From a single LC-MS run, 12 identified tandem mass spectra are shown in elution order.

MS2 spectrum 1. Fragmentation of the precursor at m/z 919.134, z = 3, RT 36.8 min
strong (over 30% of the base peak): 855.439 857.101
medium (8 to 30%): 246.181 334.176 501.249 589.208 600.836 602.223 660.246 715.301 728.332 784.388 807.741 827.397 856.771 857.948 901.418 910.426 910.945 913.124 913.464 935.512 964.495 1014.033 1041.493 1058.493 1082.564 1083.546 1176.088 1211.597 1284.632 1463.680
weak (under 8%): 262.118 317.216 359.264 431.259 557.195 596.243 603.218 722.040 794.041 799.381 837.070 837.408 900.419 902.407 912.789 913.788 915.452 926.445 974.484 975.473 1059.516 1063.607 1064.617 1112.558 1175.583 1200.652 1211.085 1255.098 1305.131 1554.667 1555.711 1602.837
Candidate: SVFAGEHVVDANAEQHKEQFTALVK as its M+1 isotope, probability 99%
Share of listed intensity explained: 38%
Organism: Psylliodes chrysocephalus
Measured neutral mass: 2754.380 Da (M+1 peak)
Stretches of unproven order: S1-V2, G5-E6, V9-D10, A11-Q15, E18-A22, V24-K25
Labelled peaks: 246.181 -> y2; 334.176 -> b3; 359.264 -> y3; 600.836 -> y10²⁺; 728.332 -> b7; 807.741 -> y22³⁺; 827.397 -> b8; 901.418 -> b17-H2O²⁺; 910.426 -> b17²⁺; 912.789 -> precursor-H2O³⁺; 913.124 -> precursor-NH3³⁺; 913.464 -> precursor-NH3³⁺ isotope; 935.512 -> y8; 964.495 -> y17²⁺; 1014.033 -> y18²⁺; 1041.493 -> b10; 1063.607 -> y9; 1064.617 -> y9 isotope; 1082.564 -> y19²⁺; 1175.583 -> y21²⁺; 1176.088 -> y21²⁺ isotope; 1200.652 -> y10; 1211.085 -> y22²⁺; 1211.597 -> y22²⁺ isotope; 1255.098 -> b23²⁺; 1284.632 -> y23²⁺

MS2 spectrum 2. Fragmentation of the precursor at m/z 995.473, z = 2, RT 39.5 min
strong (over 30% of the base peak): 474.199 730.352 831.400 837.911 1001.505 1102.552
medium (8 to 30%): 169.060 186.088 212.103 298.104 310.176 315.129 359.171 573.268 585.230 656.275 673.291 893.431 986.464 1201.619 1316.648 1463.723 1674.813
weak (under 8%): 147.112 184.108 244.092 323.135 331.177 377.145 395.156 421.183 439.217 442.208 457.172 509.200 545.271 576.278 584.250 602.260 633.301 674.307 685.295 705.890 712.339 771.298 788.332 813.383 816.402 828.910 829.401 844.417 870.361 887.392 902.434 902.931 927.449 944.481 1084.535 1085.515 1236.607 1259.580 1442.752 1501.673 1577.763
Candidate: ANEPNFDVTGLTPGHEYK as its M+1 isotope, probability 99%
Share of listed intensity explained: 90%
Organism: Psylliodes chrysocephalus
Measured neutral mass: 1988.931 Da (M+1 peak)
Stretches of unproven order: A1-N2
Labelled peaks: 147.112 -> y1; 169.060 -> b2-NH3; 184.108 -> int. PN-CO; 186.088 -> b2; 212.103 -> int. PN; 244.092 -> int. NE; 298.104 -> b3-NH3; 310.176 -> y2; 315.129 -> b3; 359.171 -> int. PNF; 377.145 -> int. NFD; 395.156 -> b4-NH3; 421.183 -> int. PGHE; 439.217 -> y3; 474.199 -> int. PNFD; 509.200 -> b5-NH3; 573.268 -> int. PNFDV; 576.278 -> y4; 584.250 -> int. PGHEY; 633.301 -> y5; 656.275 -> b6-NH3; 673.291 -> b6; 712.339 -> y6-H2O; 730.352 -> y6; 771.298 -> b7-NH3; 788.332 -> b7; 813.383 -> y7-H2O; 828.910 -> y15-H2O²⁺; 829.401 -> y15-NH3²⁺; 831.400 -> y7; 837.911 -> y15²⁺; 870.361 -> b8-NH3; 887.392 -> b8; 893.431 -> y16-H2O²⁺; 902.434 -> y16²⁺; 902.931 -> y16²⁺ isotope; 927.449 -> y8-NH3; 944.481 -> y8; 986.464 -> precursor-NH3²⁺; 1001.505 -> y9; 1084.535 -> y10-H2O; 1085.515 -> y10-NH3; 1102.552 -> y10; 1201.619 -> y11; 1259.580 -> b12; 1316.648 -> y12; 1463.723 -> y13; 1577.763 -> y14; 1674.813 -> y15

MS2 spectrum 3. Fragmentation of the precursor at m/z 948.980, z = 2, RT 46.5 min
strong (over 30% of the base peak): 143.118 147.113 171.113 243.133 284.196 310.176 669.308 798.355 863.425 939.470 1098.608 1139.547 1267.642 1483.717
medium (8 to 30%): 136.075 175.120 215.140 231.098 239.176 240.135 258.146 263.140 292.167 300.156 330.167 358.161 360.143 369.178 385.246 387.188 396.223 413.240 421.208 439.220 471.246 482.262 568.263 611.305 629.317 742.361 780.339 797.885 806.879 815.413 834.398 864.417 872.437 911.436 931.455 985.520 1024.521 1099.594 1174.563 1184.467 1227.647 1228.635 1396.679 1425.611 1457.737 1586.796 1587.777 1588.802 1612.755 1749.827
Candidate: GILESEKDLIETEEYK as its M+1 isotope, probability 99%
Share of listed intensity explained: 82%
Organism: Psylliodes chrysocephalus
Measured neutral mass: 1895.945 Da (M+1 peak)
Stretches of unproven order: G1-I2
Labelled peaks: 136.075 -> imm Y; 143.118 -> a2; 147.113 -> y1; 171.113 -> b2; 215.140 -> int. LE-CO; 231.098 -> int. ET; 240.135 -> int. EK-H2O; 243.133 -> int. LE; 258.146 -> int. EK; 284.196 -> b3; 292.167 -> y2-H2O; 310.176 -> y2; 330.167 -> int. LES; 360.143 -> int. ETE; 385.246 -> a4; 413.240 -> b4; 421.208 -> y3-H2O; 439.220 -> y3; 471.246 -> int. DLIE; 482.262 -> b5-H2O; 568.263 -> y4; 611.305 -> b6-H2O; 629.317 -> b6; 669.308 -> y5; 742.361 -> y12²⁺; 780.339 -> y6-H2O; 797.885 -> y13-H2O²⁺; 798.355 -> y6; 806.879 -> y13²⁺; 863.425 -> y14²⁺; 872.437 -> b8; 911.436 -> y7; 939.470 -> precursor-H2O²⁺; 985.520 -> b9; 1024.521 -> y8; 1098.608 -> b10; 1139.547 -> y9; 1227.647 -> b11; 1267.642 -> y10; 1396.679 -> y11; 1457.737 -> b13; 1483.717 -> y12; 1612.755 -> y13

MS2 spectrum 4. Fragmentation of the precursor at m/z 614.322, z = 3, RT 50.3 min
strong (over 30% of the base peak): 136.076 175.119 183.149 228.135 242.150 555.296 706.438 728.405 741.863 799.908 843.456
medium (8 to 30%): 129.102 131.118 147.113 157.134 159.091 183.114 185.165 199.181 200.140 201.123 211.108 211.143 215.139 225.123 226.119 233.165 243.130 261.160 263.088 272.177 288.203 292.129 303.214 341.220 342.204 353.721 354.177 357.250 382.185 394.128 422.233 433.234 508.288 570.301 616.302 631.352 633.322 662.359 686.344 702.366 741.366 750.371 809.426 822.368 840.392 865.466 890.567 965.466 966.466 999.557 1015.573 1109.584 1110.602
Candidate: IQVQFDPFHPNAVTAR as its M+1 isotope, probability 99%
Share of listed intensity explained: 38%
Organism: Psylliodes chrysocephalus
Measured neutral mass: 1839.944 Da (M+1 peak)
Stretches of unproven order: I1-Q2, F5-D6, P7-F8, N11-A15
Labelled peaks: 175.119 -> y1; 225.123 -> b2-NH3; 242.150 -> b2; 341.220 -> b3; 382.185 -> int. PFH; 433.234 -> y8²⁺; 555.296 -> y10²⁺; 631.352 -> y6; 686.344 -> y12²⁺; 728.405 -> y7; 741.366 -> y13-H2O²⁺; 741.863 -> y13-NH3²⁺; 750.371 -> y13²⁺; 799.908 -> y14²⁺; 865.466 -> y8; 1109.584 -> y10

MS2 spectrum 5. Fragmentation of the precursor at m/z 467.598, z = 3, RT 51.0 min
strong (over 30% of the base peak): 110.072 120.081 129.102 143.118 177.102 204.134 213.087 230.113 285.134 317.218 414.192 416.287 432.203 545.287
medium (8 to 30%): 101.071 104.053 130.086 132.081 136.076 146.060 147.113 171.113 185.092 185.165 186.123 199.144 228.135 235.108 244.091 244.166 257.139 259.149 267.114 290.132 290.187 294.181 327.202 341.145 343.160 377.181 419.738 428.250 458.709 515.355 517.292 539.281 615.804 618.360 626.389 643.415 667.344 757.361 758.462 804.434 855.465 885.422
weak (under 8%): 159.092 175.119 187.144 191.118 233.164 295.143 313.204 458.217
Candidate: HFFIPDQVVIGK as its M+1 isotope, probability 99%
Share of listed intensity explained: 73%
Organism: Psylliodes chrysocephalus
Measured neutral mass: 1399.772 Da (M+1 peak)
Stretches of unproven order: H1-F2, P5-D6
Labelled peaks: 101.071 -> imm Q; 110.072 -> imm H; 120.081 -> imm F; 129.102 -> y1-H2O; 130.086 -> y1-NH3; 143.118 -> int. IG-CO; 147.113 -> y1; 171.113 -> int. IG; 185.092 -> int. PD-CO; 186.123 -> y2-H2O; 199.144 -> int. VV; 204.134 -> y2; 213.087 -> int. PD; 228.135 -> int. QV; 244.091 -> int. DQ; 257.139 -> a2; 285.134 -> b2; 295.143 -> int. FF; 317.218 -> y3; 327.202 -> int. QVV; 341.145 -> int. PDQ; 343.160 -> int. DQV; 414.192 -> b3-H2O; 416.287 -> y4; 419.738 -> y8-NH3²⁺; 428.250 -> y8²⁺; 432.203 -> b3; 515.355 -> y5; 517.292 -> a4; 539.281 -> int. PDQVV; 545.287 -> b4; 626.389 -> y6-NH3; 643.415 -> y6; 757.361 -> b6; 885.422 -> b7

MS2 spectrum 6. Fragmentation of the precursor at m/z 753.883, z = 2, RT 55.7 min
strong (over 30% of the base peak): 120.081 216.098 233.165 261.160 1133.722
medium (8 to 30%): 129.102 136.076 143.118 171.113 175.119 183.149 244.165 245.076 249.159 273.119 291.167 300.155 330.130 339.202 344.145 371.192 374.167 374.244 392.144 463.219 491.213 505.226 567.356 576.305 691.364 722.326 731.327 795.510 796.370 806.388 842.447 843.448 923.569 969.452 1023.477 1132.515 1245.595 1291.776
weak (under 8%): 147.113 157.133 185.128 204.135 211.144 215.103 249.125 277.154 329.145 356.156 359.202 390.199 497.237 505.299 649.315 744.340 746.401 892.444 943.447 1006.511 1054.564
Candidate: LFLYYDGETISGK as its M+1 isotope, probability 99%
Share of listed intensity explained: 39%
Organism: Psylliodes chrysocephalus
Measured neutral mass: 1505.751 Da (M+1 peak)
Stretches of unproven order: L1-F2, G7-E8, T9-I10
Labelled peaks: 120.081 -> imm F; 129.102 -> y1-H2O; 136.076 -> imm Y; 147.113 -> y1; 204.135 -> y2; 233.165 -> a2; 261.160 -> b2; 291.167 -> y3; 374.244 -> b3; 505.299 -> y5; 691.364 -> y7; 806.388 -> y8; 969.452 -> y9; 1132.515 -> y10; 1245.595 -> y11

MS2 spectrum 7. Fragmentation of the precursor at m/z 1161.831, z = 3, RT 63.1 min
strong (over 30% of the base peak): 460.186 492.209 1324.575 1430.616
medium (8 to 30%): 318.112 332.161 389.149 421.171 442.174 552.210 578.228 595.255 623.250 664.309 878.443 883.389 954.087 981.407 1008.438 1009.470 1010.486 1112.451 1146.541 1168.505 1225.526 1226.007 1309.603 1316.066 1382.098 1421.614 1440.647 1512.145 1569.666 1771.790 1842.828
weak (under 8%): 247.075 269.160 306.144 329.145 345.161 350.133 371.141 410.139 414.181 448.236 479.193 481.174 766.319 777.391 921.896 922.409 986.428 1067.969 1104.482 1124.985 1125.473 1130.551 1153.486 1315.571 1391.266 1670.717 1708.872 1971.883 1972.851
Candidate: AAAMDYPDPTNSNYEATTEMYHMTLSEC(cam)LR as its M+1 isotope, probability 99%
Share of listed intensity explained: 70%
Organism: Psylliodes chrysocephalus
Measured neutral mass: 3482.471 Da (M+1 peak)
Stretches of unproven order: A1-M4, P9-T10, S26-E27, C28-R30
Labelled peaks: 247.075 -> int. MD; 318.112 -> int. AMD; 345.161 -> b4; 389.149 -> int. AAMD; 410.139 -> int. MDY; 442.174 -> b5-H2O; 448.236 -> y3; 460.186 -> b5; 479.193 -> int. NSNY; 481.174 -> int. AMDY; 595.255 -> a6; 623.250 -> b6; 664.309 -> y5; 777.391 -> y6; 878.443 -> y7; 986.428 -> y16²⁺; 1009.470 -> y8; 1067.969 -> y17²⁺; 1124.985 -> y18²⁺; 1146.541 -> y9; 1168.505 -> y19²⁺; 1225.526 -> y20²⁺; 1309.603 -> y10; 1315.571 -> y22-H2O²⁺; 1316.066 -> y22-NH3²⁺; 1324.575 -> y22²⁺; 1382.098 -> y23²⁺; 1421.614 -> y24-H2O²⁺; 1430.616 -> y24²⁺; 1440.647 -> y11; 1512.145 -> y25²⁺; 1569.666 -> y12; 1670.717 -> y13; 1771.790 -> y14; 1842.828 -> y15; 1971.883 -> y16

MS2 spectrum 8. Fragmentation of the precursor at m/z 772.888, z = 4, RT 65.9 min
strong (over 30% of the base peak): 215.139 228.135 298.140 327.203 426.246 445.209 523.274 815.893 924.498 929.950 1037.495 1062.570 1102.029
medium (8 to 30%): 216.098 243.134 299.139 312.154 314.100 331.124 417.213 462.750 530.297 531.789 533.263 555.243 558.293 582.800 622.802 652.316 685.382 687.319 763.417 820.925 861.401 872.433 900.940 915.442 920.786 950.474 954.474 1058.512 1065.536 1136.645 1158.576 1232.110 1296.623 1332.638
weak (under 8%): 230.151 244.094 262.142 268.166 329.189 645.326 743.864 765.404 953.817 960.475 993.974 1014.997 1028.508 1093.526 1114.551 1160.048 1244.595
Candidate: NIVPAEFISSEVC(cam)DSFTKPSLLEPHNR as its M+2 isotope, probability 99%
Share of listed intensity explained: 55%
Organism: Psylliodes chrysocephalus
Measured neutral mass: 3087.523 Da (M+2 peak)
Stretches of unproven order: N1-I2, P4-A5, S15-K18, P19-L21, P24-R27
Labelled peaks: 215.139 -> int. LE-CO; 228.135 -> b2; 230.151 -> int. TK; 243.134 -> int. LE; 262.142 -> y4²⁺; 268.166 -> int. VPA; 298.140 -> int. PAE; 327.203 -> b3; 445.209 -> int. PAEF; 523.274 -> y4; 531.789 -> y9²⁺; 558.293 -> int. PAEFI; 645.326 -> int. PAEFIS; 652.316 -> y5; 763.417 -> y13²⁺; 765.404 -> y6; 820.925 -> y14²⁺; 900.940 -> y15²⁺; 920.786 -> y24³⁺; 950.474 -> y16²⁺; 1014.997 -> y17²⁺; 1058.512 -> y18²⁺; 1062.570 -> y9; 1102.029 -> y19²⁺; 1158.576 -> y20²⁺; 1232.110 -> y21²⁺; 1296.623 -> y22²⁺

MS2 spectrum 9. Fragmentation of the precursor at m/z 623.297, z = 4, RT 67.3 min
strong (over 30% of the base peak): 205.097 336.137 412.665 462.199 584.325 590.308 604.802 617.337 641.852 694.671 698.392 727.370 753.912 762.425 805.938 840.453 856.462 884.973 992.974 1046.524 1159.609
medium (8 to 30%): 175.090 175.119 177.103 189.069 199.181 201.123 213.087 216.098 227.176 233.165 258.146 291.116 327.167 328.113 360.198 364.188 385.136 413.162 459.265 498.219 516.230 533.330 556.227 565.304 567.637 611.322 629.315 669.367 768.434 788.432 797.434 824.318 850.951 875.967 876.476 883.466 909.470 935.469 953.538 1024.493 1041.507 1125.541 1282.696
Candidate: FGMAPDDLDMHVIYDVSHNIAK as its M+2 isotope, probability 90%
Share of listed intensity explained: 27%
Organism: Psylliodes chrysocephalus
Measured neutral mass: 2489.159 Da (M+2 peak)
Stretches of unproven order: F1-G2, D7-V12, S17-K22
Labelled peaks: 177.103 -> a2; 201.123 -> y2-NH3; 205.097 -> b2; 328.113 -> int. PDD; 336.137 -> b3; 556.227 -> int. PDDLD; 565.304 -> y5-NH3; 669.367 -> y6; 694.671 -> y18³⁺; 768.434 -> y7; 883.466 -> y8; 935.469 -> y16²⁺; 992.974 -> y17²⁺; 1041.507 -> y18²⁺; 1046.524 -> y9; 1159.609 -> y10

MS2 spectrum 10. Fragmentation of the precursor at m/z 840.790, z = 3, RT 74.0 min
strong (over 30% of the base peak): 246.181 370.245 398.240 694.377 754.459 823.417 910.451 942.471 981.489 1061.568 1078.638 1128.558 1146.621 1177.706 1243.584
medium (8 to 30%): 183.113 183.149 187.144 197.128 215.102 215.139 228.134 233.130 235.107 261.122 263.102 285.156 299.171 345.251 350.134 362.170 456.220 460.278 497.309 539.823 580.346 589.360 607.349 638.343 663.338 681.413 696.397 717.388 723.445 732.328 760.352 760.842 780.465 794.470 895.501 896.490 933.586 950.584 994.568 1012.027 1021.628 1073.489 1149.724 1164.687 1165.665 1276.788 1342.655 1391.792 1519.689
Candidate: GAVGLVTRPVAGVVDFASESFDVVK as its M+1 isotope, probability 99%
Share of listed intensity explained: 67%
Organism: Psylliodes chrysocephalus
Measured neutral mass: 2519.348 Da (M+1 peak)
Stretches of unproven order: G1-V3, T7-R8, P9-V10, A11-G12, V24-K25
Labelled peaks: 197.128 -> int. PV; 215.102 -> int. VD; 228.134 -> b3; 235.107 -> int. SF; 246.181 -> y2; 263.102 -> int. DF; 285.156 -> b4; 345.251 -> y3; 350.134 -> int. SFD; 362.170 -> int. VDF; 370.245 -> a5; 398.240 -> b5; 460.278 -> y4; 497.309 -> b6; 539.823 -> b12²⁺; 580.346 -> b7-H2O; 589.360 -> b13²⁺; 607.349 -> y5; 694.377 -> y6; 754.459 -> b8; 823.417 -> y7; 910.451 -> y8; 950.584 -> b10; 981.489 -> y9; 1012.027 -> y19²⁺; 1061.568 -> y20²⁺; 1078.638 -> b12; 1128.558 -> y10; 1146.621 -> y22²⁺; 1177.706 -> b13; 1243.584 -> y11; 1342.655 -> y12; 1391.792 -> b15

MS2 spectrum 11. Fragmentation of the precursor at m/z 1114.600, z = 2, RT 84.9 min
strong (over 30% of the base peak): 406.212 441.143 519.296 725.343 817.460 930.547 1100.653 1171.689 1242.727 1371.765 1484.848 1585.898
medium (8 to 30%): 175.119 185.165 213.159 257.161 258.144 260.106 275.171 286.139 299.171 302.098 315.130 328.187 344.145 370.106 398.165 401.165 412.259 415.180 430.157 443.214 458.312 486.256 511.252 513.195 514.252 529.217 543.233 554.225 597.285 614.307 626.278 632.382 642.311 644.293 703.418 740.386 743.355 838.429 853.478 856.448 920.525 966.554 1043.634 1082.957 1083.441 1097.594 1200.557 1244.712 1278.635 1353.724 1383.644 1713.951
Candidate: VLDDAQTIEAAGLLNAIIMQK as its M+1 isotope, probability 99%
Share of listed intensity explained: 72%
Organism: Psylliodes chrysocephalus
Measured neutral mass: 2227.185 Da (M+1 peak)
Stretches of unproven order: V1-L2, Q20-K21
Labelled peaks: 185.165 -> a2; 213.159 -> b2; 257.161 -> y2-H2O; 258.144 -> y2-NH3; 260.106 -> int. MQ; 275.171 -> y2; 299.171 -> int. LNA; 302.098 -> int. DDA; 315.130 -> int. DAQ; 328.187 -> b3; 344.145 -> int. LDD; 406.212 -> y3; 412.259 -> int. LLNA; 415.180 -> int. LDDA; 430.157 -> int. DDAQ; 443.214 -> b4; 486.256 -> a5; 514.252 -> b5; 519.296 -> y4; 632.382 -> y5; 642.311 -> b6; 703.418 -> y6; 725.343 -> b7-H2O; 743.355 -> b7; 817.460 -> y7; 838.429 -> b8-H2O; 856.448 -> b8; 930.547 -> y8; 1043.634 -> y9; 1100.653 -> y10; 1171.689 -> y11; 1242.727 -> y12; 1371.765 -> y13; 1484.848 -> y14; 1585.898 -> y15; 1713.951 -> y16

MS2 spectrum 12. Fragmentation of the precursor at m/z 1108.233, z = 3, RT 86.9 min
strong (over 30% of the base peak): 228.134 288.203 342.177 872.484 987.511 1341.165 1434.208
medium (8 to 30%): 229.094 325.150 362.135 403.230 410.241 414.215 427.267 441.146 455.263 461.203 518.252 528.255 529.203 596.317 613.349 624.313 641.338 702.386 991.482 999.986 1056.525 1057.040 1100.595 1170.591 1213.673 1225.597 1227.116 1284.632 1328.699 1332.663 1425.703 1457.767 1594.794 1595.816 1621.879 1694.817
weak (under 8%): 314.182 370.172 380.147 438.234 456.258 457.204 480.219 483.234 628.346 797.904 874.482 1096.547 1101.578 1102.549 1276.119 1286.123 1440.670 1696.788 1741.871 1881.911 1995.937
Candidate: INNLWLDNNLLQEFHEDLLN(deam)GIAIDDLR as its M+1 isotope, probability 90%
Share of listed intensity explained: 82%
Organism: Psylliodes chrysocephalus
Measured neutral mass: 3321.677 Da (M+1 peak)
Stretches of unproven order: I1-N2, N8-L10, Q12-E13, G21-I22, A23-I24, L27-R28
Labelled peaks: 228.134 -> b2; 229.094 -> int. NN; 288.203 -> y2; 314.182 -> a3; 325.150 -> b3-NH3; 342.177 -> b3; 403.230 -> y3; 414.215 -> int. NLW; 427.267 -> a4; 438.234 -> b4-NH3; 455.263 -> b4; 457.204 -> int. LDNN; 518.252 -> y4; 528.255 -> int. NNLW; 529.203 -> int. FHED; 613.349 -> a5; 624.313 -> b5-NH3; 641.338 -> b5; 702.386 -> y6; 797.904 -> y14²⁺; 872.484 -> y8; 987.511 -> y9; 991.482 -> y17-NH3²⁺; 999.986 -> y17²⁺; 1056.525 -> y18²⁺; 1100.595 -> y10; 1102.549 -> b18-H2O²⁺; 1213.673 -> y11; 1225.597 -> b20²⁺; 1227.116 -> y21²⁺; 1276.119 -> y22-NH3²⁺; 1284.632 -> y22²⁺; 1328.699 -> y12; 1332.663 -> y23-NH3²⁺; 1341.165 -> y23²⁺; 1425.703 -> y24-NH3²⁺; 1434.208 -> y24²⁺; 1457.767 -> y13; 1594.794 -> y14; 1595.816 -> y27-H2O²⁺; 1741.871 -> y15

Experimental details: The specimen is from Psylliodes chrysocephalus. The study asks whether the microRNA pathway regulates obligatory summer dormancy (aestivation) in the cabbage stem flea beetle. Female adults fed dsRNA against Dicer-1 and Drosha, or control dsRNA against GFP, were sampled before aestivation (5 days) and during aestivation (15 days), with controls also at 30 days. Whole-body proteomes were compared by label-free quantification. Proteolysis was carried out with trypsin. The instrument in this experiment was Q Exactive; ions were fragmented by HCD.